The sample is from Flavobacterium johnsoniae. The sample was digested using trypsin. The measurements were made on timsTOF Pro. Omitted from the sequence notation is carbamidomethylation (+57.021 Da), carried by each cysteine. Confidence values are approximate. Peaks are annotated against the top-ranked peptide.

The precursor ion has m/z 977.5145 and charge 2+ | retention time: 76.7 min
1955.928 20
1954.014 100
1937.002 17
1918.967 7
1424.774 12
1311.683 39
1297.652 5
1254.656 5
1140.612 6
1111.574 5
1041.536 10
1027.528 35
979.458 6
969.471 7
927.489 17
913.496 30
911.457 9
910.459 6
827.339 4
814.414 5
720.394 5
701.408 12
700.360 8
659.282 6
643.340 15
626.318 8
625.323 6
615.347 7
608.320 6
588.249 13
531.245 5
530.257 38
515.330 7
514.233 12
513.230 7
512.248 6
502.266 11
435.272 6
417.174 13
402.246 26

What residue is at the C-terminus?
R (arginine).

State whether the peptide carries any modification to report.
Modifications to report: none.

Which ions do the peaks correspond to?
402.246: y4+
515.330: y5+ +I
701.408: y6+ +W
913.496: y8+ +PD
1027.528: y9+ +N
1140.612: y10+ +I
1254.656: y11+ +N
1311.683: y12+ +G
1424.774: y13+ +I
417.174: b4+
530.257: b5+ +I
643.340: b6+ +I
700.360: b7+ +G
814.414: b8+ +N
927.489: b9+ +I
1041.536: b10+ +N
512.248: b5-H2O+
513.230: b5-NH3+
625.323: b6-H2O+
626.318: b6-NH3+
910.459: b9-NH3+
502.266: a5+
615.347: a6+
1954.014: prec+

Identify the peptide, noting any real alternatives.
STNNIIGNINPDWIGGIR, probability 0.99

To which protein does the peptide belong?
SusC-like TonB-dependent receptor (Fjoh_0403, A5FMY7), residues 887 to 904.

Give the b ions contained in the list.
b4, b5, b6, b7, b8, b9 and b10.

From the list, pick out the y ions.
y4, y5, y6, y8, y9, y10, y11, y12 and y13.

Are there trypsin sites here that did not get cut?
Zero missed sites.